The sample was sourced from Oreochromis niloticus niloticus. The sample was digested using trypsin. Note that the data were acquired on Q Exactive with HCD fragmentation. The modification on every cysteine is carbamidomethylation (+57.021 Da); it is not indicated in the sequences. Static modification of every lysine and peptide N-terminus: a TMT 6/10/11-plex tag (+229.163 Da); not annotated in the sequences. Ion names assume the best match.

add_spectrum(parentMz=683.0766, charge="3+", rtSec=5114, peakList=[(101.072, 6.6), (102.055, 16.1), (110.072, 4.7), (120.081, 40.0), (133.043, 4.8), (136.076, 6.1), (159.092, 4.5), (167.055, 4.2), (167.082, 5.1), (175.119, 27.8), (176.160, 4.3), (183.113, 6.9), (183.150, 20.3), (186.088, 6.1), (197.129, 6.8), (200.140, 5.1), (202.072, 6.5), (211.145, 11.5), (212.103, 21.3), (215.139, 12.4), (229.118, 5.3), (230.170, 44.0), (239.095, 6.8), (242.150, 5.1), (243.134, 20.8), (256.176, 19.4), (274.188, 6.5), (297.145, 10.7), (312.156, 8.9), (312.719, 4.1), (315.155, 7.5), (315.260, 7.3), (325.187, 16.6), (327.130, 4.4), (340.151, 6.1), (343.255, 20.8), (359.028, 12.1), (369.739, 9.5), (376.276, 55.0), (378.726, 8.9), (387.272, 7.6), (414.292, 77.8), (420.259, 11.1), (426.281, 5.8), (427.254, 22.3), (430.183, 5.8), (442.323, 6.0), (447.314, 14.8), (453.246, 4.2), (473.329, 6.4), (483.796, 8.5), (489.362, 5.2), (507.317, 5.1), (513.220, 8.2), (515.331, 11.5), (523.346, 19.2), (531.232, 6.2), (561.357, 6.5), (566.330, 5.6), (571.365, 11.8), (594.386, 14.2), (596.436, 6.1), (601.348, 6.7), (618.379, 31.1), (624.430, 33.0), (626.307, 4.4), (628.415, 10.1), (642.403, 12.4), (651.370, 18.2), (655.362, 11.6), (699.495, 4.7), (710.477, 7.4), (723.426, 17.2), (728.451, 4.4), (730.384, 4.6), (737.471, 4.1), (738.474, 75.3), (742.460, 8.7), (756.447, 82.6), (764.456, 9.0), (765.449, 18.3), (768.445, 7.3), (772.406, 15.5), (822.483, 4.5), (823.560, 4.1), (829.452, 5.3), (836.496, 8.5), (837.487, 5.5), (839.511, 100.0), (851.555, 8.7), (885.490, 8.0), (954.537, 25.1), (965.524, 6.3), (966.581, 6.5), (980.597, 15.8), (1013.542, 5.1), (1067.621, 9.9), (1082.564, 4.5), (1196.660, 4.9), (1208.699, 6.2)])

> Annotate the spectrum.
101.072: Imm-Q, 102.055: Imm-E, 175.119: y1, 230.170: tag ion, 256.176: y2-H2O, 274.188: y2, 315.260: a1, 325.187: internal-PLN, 327.130: internal-DPN, 343.255: b1, 387.272: y3, 414.292: b2, 420.259: y7²⁺, 453.246: internal-PNIQ, 515.331: y4, 566.330: internal-PNIQL, 596.436: a4, 624.430: b4, 628.415: y5, 710.477: a5, 738.474: b5, 742.460: y6, 822.483: y7-NH3, 823.560: a6, 839.511: y7, 851.555: b6, 954.537: y8, 980.597: b7, 1067.621: y9, 1196.660: y10

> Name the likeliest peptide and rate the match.
LAPLNLEIDPNIQLVR [99%]